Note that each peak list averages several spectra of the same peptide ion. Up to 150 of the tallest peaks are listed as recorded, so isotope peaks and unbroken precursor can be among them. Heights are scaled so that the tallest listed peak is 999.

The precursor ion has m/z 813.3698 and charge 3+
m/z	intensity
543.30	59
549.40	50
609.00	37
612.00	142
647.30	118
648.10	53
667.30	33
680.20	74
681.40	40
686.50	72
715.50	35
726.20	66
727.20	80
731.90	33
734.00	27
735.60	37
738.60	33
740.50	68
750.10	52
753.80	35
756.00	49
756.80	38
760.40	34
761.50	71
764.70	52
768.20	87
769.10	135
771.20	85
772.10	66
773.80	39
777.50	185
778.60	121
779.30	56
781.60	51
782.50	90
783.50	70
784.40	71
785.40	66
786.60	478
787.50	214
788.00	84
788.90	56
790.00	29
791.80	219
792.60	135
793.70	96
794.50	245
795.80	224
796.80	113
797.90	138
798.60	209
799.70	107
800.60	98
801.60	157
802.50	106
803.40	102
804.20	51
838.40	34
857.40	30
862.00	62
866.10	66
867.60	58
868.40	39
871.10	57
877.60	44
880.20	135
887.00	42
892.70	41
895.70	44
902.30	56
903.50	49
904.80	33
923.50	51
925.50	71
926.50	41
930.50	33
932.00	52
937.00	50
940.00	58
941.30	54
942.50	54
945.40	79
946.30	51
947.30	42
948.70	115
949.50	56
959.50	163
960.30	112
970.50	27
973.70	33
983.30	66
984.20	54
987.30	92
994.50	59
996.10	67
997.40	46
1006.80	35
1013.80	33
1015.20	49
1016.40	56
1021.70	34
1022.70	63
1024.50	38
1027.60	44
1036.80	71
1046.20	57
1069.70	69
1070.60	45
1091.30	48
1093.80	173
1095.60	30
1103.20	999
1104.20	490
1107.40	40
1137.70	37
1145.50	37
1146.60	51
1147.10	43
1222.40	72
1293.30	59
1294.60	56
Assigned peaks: y_9 959.50, y_10 1145.50, y_15(2+) 786.60, y_16(2+) 880.20, y_17(2+) 948.70, b_4 543.30, b_5 680.20, b_8 994.50, b_10(2+) 612.00, b_11(2+) 647.30, b_13(2+) 769.10, b_19(2+) 1103.20
Proposed peptide: Q(-17.03)FHFHWGAIDAWGSEHTVDSK, confident
Mods: cyclisation to pyroglutamate on Q1; Molecular formula: C113H148N30O32; Calculated mass: 2437.0876 Da; Intensity explained: 24%; Backbone bonds with an ion: 9 of 20; Taxon: Rattus norvegicus; Residues whose order the peaks leave open: Q1-F4, G7-A8, I9-D10, S14-D19, S20-K21

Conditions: Organism of origin: Rattus norvegicus. Ion dissociation was performed by CID. MS2 resolution: low (0.5 m/z tolerance).